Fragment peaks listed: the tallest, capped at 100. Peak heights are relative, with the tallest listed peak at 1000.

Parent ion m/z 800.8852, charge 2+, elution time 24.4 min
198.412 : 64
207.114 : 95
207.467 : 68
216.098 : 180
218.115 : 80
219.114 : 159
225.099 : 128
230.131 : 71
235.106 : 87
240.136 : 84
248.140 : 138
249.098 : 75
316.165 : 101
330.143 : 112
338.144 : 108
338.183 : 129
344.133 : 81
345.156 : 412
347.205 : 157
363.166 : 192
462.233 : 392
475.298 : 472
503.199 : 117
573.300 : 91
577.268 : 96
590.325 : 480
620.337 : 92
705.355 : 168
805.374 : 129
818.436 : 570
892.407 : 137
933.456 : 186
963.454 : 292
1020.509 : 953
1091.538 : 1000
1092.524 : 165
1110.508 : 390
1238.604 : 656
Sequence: FSQFASDLDDATRK [firm, 99%]
Elemental formula: C69H105N19O25 | Precursor mass error: +1.8 ppm | Bonds covered: 9 of 13 | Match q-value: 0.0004 | Observed mass: 1599.756 Da | Residues whose order the peaks leave open: F1-S2, A11-K14
Peak assignments:
475.298 y4
590.325 y5
705.355 y6
818.436 y7
933.456 y8
1020.509 y9
1091.538 y10
1238.604 y11
235.106 b2
363.166 b3
573.300 y5-NH3
345.156 b3-H2O
207.114 a2
216.098 int SQ
219.114 int FA

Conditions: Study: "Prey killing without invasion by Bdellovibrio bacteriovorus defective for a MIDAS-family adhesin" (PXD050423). Experimental condition: organism: Escherichia coli prey with Bdellovibrio bacteriovorus predator; strain: B. bacteriovorus HD100 Δbd0875 on E. coli S17-1; material: empty bdelloplasts enriched by Percoll gradient; genotype: predator deletion of bd0875 (MIDAS adhesin). enzyme=trypsin. Data were collected with HCD fragmentation on Q Exactive.